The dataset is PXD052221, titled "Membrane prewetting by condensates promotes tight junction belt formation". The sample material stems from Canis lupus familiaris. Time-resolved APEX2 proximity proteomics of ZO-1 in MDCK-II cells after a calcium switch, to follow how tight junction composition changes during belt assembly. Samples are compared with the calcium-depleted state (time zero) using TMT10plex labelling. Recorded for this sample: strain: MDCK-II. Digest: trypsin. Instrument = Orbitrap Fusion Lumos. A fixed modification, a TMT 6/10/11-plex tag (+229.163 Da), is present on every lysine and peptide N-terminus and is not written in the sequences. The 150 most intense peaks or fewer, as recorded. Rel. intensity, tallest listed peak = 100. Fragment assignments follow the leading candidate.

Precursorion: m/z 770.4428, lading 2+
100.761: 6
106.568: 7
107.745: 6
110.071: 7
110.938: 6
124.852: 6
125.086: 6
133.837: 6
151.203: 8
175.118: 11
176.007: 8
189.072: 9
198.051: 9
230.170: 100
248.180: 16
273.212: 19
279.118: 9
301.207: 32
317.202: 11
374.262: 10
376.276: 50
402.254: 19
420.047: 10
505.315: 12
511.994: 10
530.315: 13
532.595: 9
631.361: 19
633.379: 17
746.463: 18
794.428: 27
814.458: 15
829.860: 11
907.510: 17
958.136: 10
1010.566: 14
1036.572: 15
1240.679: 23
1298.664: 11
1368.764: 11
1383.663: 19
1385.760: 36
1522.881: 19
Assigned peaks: 230.170 intact tag, 273.212 a1, 301.207 b1, 374.262 a2, 376.276 y1, 402.254 b2, 505.315 y2, 530.315 b3, 631.361 b4, 633.379 y3, 746.463 y4, 794.428 b5, 907.510 b6, 1010.566 y6
Match: ATQTYLQEK
Confidence: high
Could also be: none in contention
Calculated monoisotopic mass: 1538.8710 Da | Precursor mass error: +0.0 ppm | Explained intensity: 53% | Bonds covered: 8 of 8 | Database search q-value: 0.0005 | Observed mass: 1538.871 Da